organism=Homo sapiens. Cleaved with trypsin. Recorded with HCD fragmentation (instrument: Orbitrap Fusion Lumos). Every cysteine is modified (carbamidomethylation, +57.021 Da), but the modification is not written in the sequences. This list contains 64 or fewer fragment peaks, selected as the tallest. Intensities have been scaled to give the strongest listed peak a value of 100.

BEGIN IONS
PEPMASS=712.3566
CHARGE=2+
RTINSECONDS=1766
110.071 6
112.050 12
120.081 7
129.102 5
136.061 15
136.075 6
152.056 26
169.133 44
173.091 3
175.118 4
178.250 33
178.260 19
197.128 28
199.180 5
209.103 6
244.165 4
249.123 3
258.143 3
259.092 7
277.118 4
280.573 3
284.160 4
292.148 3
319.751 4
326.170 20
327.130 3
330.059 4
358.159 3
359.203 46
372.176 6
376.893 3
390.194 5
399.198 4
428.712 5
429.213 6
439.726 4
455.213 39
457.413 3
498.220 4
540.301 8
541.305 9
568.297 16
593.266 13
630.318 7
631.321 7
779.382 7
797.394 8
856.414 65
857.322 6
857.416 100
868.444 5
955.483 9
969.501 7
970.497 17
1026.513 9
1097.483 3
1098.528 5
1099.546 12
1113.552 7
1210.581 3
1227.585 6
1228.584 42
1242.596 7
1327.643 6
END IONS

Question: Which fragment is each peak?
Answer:
m/z 169.133: a2
m/z 175.118: y1
m/z 197.128: b2
m/z 326.170: b3
m/z 358.159: VEE internal
m/z 359.203: y3
m/z 372.176: EEL internal
m/z 428.712: y8 2+
m/z 429.213: y8 2+ M+1
m/z 455.213: b4
m/z 498.220: PEGVD internal
m/z 540.301: a5
m/z 568.297: b5
m/z 630.318: y6
m/z 856.414: y8
m/z 969.501: y9
m/z 1227.585: y11

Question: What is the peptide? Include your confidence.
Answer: PVEELPEGVDPSR
Match probability: 0.99

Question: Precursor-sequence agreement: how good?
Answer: The expected m/z is 712.3568, making the error -0.3 ppm.

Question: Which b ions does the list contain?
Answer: b2, b3, b4 and b5.

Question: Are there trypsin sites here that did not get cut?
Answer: Count: 0.

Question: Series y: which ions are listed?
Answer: y1, y3, y6, y8, y9 and y11.